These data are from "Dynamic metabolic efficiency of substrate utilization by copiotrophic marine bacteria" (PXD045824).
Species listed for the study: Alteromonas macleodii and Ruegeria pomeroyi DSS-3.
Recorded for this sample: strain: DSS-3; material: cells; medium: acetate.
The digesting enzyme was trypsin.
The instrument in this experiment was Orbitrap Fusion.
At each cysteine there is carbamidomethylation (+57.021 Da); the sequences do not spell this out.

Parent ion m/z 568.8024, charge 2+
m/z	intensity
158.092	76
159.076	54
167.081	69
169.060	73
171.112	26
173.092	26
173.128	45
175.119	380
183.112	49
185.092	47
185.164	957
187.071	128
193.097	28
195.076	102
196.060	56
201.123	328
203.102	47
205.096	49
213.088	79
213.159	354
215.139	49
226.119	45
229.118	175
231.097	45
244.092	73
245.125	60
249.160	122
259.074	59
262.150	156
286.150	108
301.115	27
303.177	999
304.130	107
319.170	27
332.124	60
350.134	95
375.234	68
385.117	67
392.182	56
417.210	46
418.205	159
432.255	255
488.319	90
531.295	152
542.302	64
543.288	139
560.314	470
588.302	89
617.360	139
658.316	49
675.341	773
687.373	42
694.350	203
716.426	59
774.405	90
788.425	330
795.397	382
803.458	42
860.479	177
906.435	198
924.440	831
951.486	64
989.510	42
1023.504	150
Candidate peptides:
1) IVETYLDQR [99%]
Formula: C50H81N13O17 | Mass error: +2.6 ppm | Intensity explained: 55% | Bonds covered: 7 of 8 | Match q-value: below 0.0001 | From protein: Sulfite reductase, putative (SPO2634, Q5LQ62) | Location: 514-522 | Measured neutral mass: 1135.590 Da | Order not shown by the fragments: Y5-L6
Peak labels:
158.09	y1-NH3
175.12	y1
185.16	a2
201.12	VE-CO internal
203.10	ET-CO internal
213.09	ET-H2O internal
213.16	b2
229.12	VE internal
231.10	ET internal
244.09	DQ internal
286.15	y2-NH3
303.18	y2
392.18	YLD internal
418.21	y3
588.30	b5-H2O
694.35	y5
795.40	y6
906.44	y7-H2O
924.44	y7
1023.50	y8